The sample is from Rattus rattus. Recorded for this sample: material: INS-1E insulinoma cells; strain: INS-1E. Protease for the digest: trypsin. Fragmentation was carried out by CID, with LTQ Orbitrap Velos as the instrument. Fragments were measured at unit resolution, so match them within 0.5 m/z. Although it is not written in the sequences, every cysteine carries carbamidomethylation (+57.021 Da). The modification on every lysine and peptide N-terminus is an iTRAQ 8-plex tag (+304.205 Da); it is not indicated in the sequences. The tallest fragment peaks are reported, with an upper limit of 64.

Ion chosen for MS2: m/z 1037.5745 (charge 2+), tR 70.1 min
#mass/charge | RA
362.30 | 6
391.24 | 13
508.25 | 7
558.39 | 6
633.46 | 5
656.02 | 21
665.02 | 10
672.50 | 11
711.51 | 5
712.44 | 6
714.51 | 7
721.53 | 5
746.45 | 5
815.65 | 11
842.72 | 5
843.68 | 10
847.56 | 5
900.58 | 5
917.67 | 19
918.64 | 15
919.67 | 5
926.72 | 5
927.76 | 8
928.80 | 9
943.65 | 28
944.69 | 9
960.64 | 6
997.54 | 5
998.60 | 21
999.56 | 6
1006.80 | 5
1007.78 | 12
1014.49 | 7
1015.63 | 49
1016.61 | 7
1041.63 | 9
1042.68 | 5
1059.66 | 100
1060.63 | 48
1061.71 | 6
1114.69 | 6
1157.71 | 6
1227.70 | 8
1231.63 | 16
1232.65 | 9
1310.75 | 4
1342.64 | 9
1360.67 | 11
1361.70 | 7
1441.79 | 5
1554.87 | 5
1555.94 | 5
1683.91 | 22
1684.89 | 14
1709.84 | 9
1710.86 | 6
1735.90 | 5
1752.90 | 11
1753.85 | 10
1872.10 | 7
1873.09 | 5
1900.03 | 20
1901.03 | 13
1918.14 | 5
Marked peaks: 391.24 [y3 +SER], 633.46 [y5 +LE], 746.45 [y6 +L], 847.56 [y7 +T], 960.64 [y8 +L], 1059.66 [y9 +V], 1231.63 [y11 +GD], 1360.67 [y12 +E], 362.30 [b1 +G], 558.39 [b3 +PV], 714.51 [b4 +R], 843.68 [b5 +E], 900.58 [b6 +G], 1015.63 [b7 +D], 1114.69 [b8 +V], 1227.70 [b9 +L], 665.02 [b10^2 +T], 1441.79 [b11 +L], 721.53 [b11^2], 1554.87 [b12 +L], 1683.91 [b13 +E], 1900.03 [b15 +SE], 1041.63 [y9-H2O], 1157.71 [y10-NH3], 1342.64 [y12-H2O], 997.54 [b7-H2O], 998.60 [b7-NH3], 1310.75 [b10-H2O], 656.02 [b10-H2O^2], 1752.90 [b14-H2O], 815.65 [a5], 1872.10 [a15], 999.56 [b7-NH3+i], 1016.61 [b7+i], 1060.63 [y9+i], 1232.65 [y11+i], 1361.70 [y12+i], 1555.94 [b12+i], 1684.89 [b13+i], 1753.85 [b14-H2O+i], 1901.03 [b15+i]
Proposed peptide: GPVREGDVLTLLESER
Chance of being right: 0.99
Lower-ranked matches: none close
Formula: C82[13C]7H152N25[15N]O30
Theoretical neutral mass: 2073.1373 Da
Precursor error: -1.4 ppm
Intensity explained: 74%
Bond coverage: 13 of 15
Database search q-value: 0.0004
Protein match: Small ribosomal subunit protein eS28 (Rps28, P62859)
Protein positions: 48-63
Precursor neutral mass: 2073.134 Da
Order not fixed by the main ion series: P2-V3, S14-E15